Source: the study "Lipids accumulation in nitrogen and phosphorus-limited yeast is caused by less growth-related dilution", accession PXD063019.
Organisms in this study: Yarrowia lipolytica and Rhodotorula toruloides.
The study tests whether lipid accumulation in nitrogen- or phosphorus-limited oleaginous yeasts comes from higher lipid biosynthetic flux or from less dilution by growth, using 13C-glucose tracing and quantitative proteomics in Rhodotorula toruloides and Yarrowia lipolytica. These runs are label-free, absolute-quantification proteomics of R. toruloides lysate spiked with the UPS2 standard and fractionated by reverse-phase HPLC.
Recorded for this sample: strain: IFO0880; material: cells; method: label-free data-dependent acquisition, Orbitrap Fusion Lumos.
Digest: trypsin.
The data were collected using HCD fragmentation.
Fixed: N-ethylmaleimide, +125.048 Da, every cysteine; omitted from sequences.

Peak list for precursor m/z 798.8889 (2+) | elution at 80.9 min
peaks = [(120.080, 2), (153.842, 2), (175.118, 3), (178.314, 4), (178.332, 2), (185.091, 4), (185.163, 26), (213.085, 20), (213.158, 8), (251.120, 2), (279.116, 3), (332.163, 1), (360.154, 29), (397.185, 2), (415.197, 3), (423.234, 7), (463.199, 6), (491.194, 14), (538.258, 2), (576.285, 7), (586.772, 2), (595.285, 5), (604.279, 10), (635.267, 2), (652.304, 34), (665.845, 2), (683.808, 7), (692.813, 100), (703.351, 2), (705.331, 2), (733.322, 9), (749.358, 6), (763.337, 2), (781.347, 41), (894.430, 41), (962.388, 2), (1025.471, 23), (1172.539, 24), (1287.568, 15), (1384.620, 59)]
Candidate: VIPDFMLQ[Deamidated]GGDFTR [0.99]
Monoisotopic mass: 1595.7654 Da
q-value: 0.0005
Residues whose order the peaks leave open: F12-T13
What each peak is: 175.118 -> y1, 423.234 -> y3, 538.258 -> y4, 595.285 -> y5, 652.304 -> y6, 781.347 -> y7, 894.430 -> y8, 1025.471 -> y9, 1172.539 -> y10, 586.772 -> y10²⁺, 1287.568 -> y11, 1384.620 -> y12, 692.813 -> y12²⁺, 749.358 -> y13²⁺, 213.158 -> b2, 703.351 -> b6, 763.337 -> y7-H2O, 683.808 -> y12-H2O²⁺, 185.163 -> a2, 185.091 -> int PD-CO, 213.085 -> int PD, 251.120 -> int FM-CO, 279.116 -> int FM, 360.154 -> int PDF, 491.194 -> int PDFM, 604.279 -> int PDFML, 733.322 -> int PDFMLQ[Deamidated], 120.080 -> imm(F)